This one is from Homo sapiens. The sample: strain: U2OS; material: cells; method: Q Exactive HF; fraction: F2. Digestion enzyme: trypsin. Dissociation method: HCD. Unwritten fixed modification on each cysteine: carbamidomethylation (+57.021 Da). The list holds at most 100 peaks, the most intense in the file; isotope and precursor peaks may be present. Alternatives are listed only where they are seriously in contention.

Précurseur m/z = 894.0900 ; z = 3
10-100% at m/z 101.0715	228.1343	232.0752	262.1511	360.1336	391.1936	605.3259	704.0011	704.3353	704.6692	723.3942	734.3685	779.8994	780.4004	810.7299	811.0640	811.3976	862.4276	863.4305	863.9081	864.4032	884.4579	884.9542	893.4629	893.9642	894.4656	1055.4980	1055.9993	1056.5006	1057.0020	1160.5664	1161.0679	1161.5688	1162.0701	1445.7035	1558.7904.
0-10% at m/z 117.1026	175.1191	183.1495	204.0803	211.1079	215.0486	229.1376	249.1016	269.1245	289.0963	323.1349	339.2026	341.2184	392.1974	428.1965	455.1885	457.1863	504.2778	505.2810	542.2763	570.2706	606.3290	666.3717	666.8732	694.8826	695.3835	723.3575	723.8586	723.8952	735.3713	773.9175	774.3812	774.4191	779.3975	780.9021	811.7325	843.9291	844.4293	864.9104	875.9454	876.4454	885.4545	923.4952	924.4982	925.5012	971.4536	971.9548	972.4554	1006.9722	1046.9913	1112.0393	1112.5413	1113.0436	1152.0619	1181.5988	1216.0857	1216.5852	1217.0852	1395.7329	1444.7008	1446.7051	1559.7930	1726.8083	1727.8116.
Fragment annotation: 1726.8083 y(15) | 863.9081 y(15)^2 | 971.4536 y(17)^2 | 1006.9722 y(18)^2 | 1055.4980 y(19)^2 | 1112.0393 y(20)^2 | 1160.5664 y(21)^2 | 232.0752 b(2) | 360.1336 b(3) | 457.1863 b(4) | 570.2706 b(5) | 1046.9913 y(19)-NH3^2 | 1152.0619 y(21)-NH3^2 | 1216.0857 y(22)-NH3^2 | 204.0803 a(2) | 542.2763 a(5) | 339.2026 int. QPL | 101.0715 immonium Q | 864.4032 y(15)^2 isotope | 864.9104 y(15)^2 2nd isotope | 971.9548 y(17)^2 isotope | 972.4554 y(17)^2 2nd isotope | 1055.9993 y(19)^2 isotope | 1056.5006 y(19)^2 2nd isotope | 1057.0020 y(19)^2 3rd isotope | 1112.5413 y(20)^2 isotope | 1113.0436 y(20)^2 2nd isotope | 1161.0679 y(21)^2 isotope | 1161.5688 y(21)^2 2nd isotope | 1162.0701 y(21)^2 3rd isotope | 1216.5852 y(22)-NH3^2 isotope | 1217.0852 y(22)-NH3^2 2nd isotope | 1727.8116 y(15) isotope
Top candidate: ACQPLPASQPCSEPVRPAQEAEEK as its M+1 isotope
Estimated confidence: 0.90
Competing matches: none close
Formula: C111H179N33O40S2; Calculated monoisotopic mass: 2678.2429 Da; Species: Homo sapiens; Order taken from the database: A1-C2, S8-Q9, P10-K24